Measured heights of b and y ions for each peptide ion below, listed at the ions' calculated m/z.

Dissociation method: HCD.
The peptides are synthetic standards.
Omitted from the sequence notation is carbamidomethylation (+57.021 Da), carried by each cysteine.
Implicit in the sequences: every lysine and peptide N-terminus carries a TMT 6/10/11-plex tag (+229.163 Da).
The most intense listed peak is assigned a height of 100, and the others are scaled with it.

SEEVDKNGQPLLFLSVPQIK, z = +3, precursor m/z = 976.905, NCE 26
357.739  9 <y4++>
376.276  11 <y1>
489.360  4 <y2>
714.471  100 <y4>
723.385  34 <b9++>
742.476  4 <y11++>
789.383  9 <b5>
813.540  9 <y5>
828.454  21 <b11++>
884.996  38 <b12++>
900.572  23 <y6>
958.530  34 <b13++>
1013.656  11 <y7>
1015.072  28 <b14++>
1058.588  21 <b15++>
1070.667  9 <y15++>
1108.122  30 <b16++>
1160.724  11 <y8>
1273.808  4 <y9>
1277.220  2 <b19++>
1445.764  2 <b9>
1483.945  4 <y11>

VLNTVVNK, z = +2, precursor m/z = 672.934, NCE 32
329.239  100 <b1>
376.276  42 <y1>
442.323  52 <b2>
490.319  59 <y2>
556.366  38 <b3>
589.387  61 <y3>
657.413  38 <b4>
688.456  35 <y4>
756.482  50 <b5>
789.503  30 <y5>
855.550  40 <b6>
903.546  56 <y6>
969.593  17 <b7>
1016.630  84 <y7>

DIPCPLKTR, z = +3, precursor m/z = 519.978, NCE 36
175.119  28 <y1>
276.167  5 <y2>
317.216  2 <y3++>
345.197  58 <b1>
422.284  15 <y5++>
458.281  100 <b2>
502.300  6 <y6++>
550.826  80 <y7++>
555.334  4 <b3>
607.368  82 <y8++>
633.424  4 <y3>
641.883  23 <b7++>
692.407  20 <b8++>
715.365  36 <b4>
746.509  4 <y4>
843.561  22 <y5>
925.501  4 <b6>
1003.592  7 <y6>
1100.645  19 <y7>

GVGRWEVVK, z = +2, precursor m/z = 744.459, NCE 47
287.192  48 <b1>
300.195  7 <b4++>
376.276  100 <y1>
386.260  60 <b2>
443.282  19 <b3>
475.344  19 <y2>
574.413  13 <y3>
599.383  24 <b4>
914.505  26 <b6>
1112.641  8 <b8>

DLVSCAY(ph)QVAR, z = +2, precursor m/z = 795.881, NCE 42
175.119  65 <y1>
246.156  23 <y2>
345.197  100 <b1>
458.281  53 <b2>
473.283  6 <y4>
557.350  41 <b3>
644.382  18 <b4>
716.313  3 <y5>
787.350  9 <y6>
804.412  17 <b5>
875.449  31 <b6>
947.380  3 <y7>
1034.412  14 <y8>
1118.479  10 <b7>
1133.481  6 <y9>
1246.565  16 <y10>
1416.643  4 <b10>

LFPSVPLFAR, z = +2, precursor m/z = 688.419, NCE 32
175.119  27 <y1>
246.156  3 <y2>
343.254  81 <b1>
393.224  2 <y3>
443.761  2 <y8++>
490.323  76 <b2>
517.295  2 <y9++>
603.361  14 <y5>
674.407  10 <b4>
702.430  3 <y6>
773.476  44 <b5>
789.462  6 <y7>
870.529  1 <b6>
886.515  100 <y8>
983.613  15 <b7>
1033.583  70 <y9>
1130.681  7 <b8>
1201.718  9 <b9>

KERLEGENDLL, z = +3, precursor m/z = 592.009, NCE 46
132.102  100 <y1>
245.186  17 <y2>
294.218  26 <b1++>
358.739  48 <b2++>
360.213  3 <y3>
436.790  34 <b3++>
493.332  7 <b4++>
557.853  37 <b5++>
586.364  23 <b6++>
587.428  16 <b1>
650.885  51 <b7++>
707.906  38 <b8++>
765.420  31 <b9++>

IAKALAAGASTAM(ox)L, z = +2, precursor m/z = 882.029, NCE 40
132.102  3 <y1>
279.137  43 <y2>
343.254  41 <b1>
350.174  8 <y3>
414.291  25 <b2>
549.376  55 <b7++>
577.887  100 <b8++>
613.405  82 <b9++>
656.921  50 <b10++>
707.445  12 <b11++>
742.964  3 <b12++>
771.549  30 <b3>
842.586  29 <b4>
955.670  22 <b5>
1026.708  19 <b6>
1097.745  10 <b7>
1154.766  12 <b8>
1225.803  6 <b9>
1312.835  3 <b10>
1413.883  1 <b11>

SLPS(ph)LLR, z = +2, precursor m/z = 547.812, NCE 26
175.119  100 <y1>
288.203  16 <y2>
401.287  8 <y3>
694.337  8 <b4>
807.422  21 <b5>
920.506  38 <b6>

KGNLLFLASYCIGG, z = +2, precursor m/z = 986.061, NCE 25
406.175  10 <y4>
569.239  3 <y5>
587.428  3 <b1>
622.910  20 <b7++>
656.271  4 <y6>
658.429  31 <b8++>
701.945  24 <b9++>
727.308  4 <y7>
783.476  18 <b10++>
840.392  3 <y8>
863.492  100 <b11++>
920.034  89 <b12++>
948.544  47 <b13++>
984.661  12 <b5>
1131.729  13 <b6>
1244.813  11 <b7>
1315.850  16 <b8>
1402.882  8 <b9>
1565.946  7 <b10>

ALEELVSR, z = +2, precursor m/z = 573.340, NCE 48
175.119  56 <y1>
262.151  16 <y2>
301.207  41 <b1>
361.219  9 <y3>
414.291  28 <b2>
474.303  23 <y4>
543.334  61 <b3>
603.346  17 <y5>
672.377  100 <b4>
732.389  5 <y6>
785.461  18 <b5>
845.473  6 <y7>
884.529  1 <b6>